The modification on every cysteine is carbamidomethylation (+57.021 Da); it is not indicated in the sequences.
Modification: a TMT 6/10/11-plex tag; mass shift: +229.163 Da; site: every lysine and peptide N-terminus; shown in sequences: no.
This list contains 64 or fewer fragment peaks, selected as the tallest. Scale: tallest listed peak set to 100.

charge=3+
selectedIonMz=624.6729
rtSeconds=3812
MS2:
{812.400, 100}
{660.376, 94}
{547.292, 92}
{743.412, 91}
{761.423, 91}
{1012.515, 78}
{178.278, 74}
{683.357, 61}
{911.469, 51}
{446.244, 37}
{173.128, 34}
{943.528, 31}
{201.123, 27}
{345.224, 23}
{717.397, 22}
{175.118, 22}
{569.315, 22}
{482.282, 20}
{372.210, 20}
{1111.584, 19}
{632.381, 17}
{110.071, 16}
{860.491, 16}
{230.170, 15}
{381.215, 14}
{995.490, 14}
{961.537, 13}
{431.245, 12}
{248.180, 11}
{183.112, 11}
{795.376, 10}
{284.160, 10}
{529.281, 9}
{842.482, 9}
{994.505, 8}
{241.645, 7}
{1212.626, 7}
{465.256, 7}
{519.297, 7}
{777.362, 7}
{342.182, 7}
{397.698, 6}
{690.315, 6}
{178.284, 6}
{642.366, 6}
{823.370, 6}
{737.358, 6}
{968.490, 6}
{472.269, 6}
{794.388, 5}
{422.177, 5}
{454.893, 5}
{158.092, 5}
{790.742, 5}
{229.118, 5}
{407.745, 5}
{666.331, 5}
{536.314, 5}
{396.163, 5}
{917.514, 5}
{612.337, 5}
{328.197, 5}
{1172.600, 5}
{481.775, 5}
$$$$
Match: TDTLTVTVENSHGLR (99%)
Modified residues: only the fixed ones
Monoisotopic mass: 1870.9951 Da
Error: +0.9 ppm
Neutral mass: 1870.997 Da
Cleavage: one end was not made by the enzyme
Fragment assignments:
175.118	y1 +R
345.224	y3 +GL
482.282	y4 +H
241.645	y4^2
569.315	y5 +S
683.357	y6 +N
342.182	y6^2
812.400	y7 +E
911.469	y8 +V
1012.515	y9 +T
1111.584	y10 +V
1212.626	y11 +T
446.244	b2 +TD
547.292	b3 +T
660.376	b4 +L
761.423	b5 +T
860.491	b6 +V
961.537	b7 +T
158.092	y1-17
328.197	y3-17
465.256	y4-17
666.331	y6-17
794.388	y7-18
795.376	y7-17
397.698	y7-18^2
994.505	y9-18
995.490	y9-17
529.281	b3-18
642.366	b4-18
743.412	b5-18
842.482	b6-18
943.528	b7-18
519.297	a3
632.381	a4
173.128	int TV-28
183.112	int TV-18
201.123	int TV
229.118	int VE
396.163	int NSHG
110.071	imm(H)
230.170	intact tag

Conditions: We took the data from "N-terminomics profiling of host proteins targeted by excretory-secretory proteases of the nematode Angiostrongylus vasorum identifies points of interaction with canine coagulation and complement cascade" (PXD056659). Organisms in this study: Canis lupus familiaris and Angiostrongylus vasorum. Sample conditions: material: serum; health: healthy; tmt channels: Angiostrongylus vasorum ESP-treated and PBS control, 5 dogs each; extract: post-polymer N-terminal peptides (TAILS). The proteins were cleaved with trypsin. Fragment spectra were generated by HCD and measured on Orbitrap Fusion Lumos.